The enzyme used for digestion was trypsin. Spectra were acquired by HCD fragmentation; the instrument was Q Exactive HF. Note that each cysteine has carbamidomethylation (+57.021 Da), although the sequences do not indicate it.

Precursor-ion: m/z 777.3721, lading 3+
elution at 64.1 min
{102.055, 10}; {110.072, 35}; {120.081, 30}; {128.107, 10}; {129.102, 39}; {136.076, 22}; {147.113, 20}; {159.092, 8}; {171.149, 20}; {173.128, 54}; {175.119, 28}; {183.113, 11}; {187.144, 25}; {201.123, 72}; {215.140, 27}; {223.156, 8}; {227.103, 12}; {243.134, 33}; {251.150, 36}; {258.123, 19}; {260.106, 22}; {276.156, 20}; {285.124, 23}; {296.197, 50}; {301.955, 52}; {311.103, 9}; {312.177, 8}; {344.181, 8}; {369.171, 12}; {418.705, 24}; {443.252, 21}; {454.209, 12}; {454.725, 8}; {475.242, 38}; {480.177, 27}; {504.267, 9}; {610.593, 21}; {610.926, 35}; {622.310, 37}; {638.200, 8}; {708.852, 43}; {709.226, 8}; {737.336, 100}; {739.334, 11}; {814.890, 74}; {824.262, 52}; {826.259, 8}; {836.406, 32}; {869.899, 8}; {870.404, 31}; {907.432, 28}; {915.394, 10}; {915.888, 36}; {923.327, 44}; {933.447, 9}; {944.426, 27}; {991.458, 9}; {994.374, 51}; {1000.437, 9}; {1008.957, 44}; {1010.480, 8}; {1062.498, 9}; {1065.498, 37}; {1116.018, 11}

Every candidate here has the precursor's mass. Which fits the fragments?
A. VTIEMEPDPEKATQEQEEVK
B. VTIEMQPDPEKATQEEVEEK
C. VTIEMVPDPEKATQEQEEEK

Selected: B, VTIEMQPDPEKATQEEVEEK. b and y ions that find a matching peak: 8 for A, 13 for B and 8 for C.

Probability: 99%
Matched peaks: {"147.113": "y1", "276.156": "y2", "504.267": "y4", "991.458": "y8", "1062.498": "y9", "708.852": "y12++", "814.890": "y14++", "944.426": "y16++", "1008.957": "y17++", "1065.498": "y18++", "1116.018": "y19++", "201.123": "b2", "443.252": "b4", "129.102": "y1-H2O", "870.404": "y15-NH3++", "1000.437": "y17-NH3++", "183.113": "b2-H2O", "296.197": "b3-H2O", "173.128": "a2", "344.181": "internal TIE", "102.055": "imm. E"}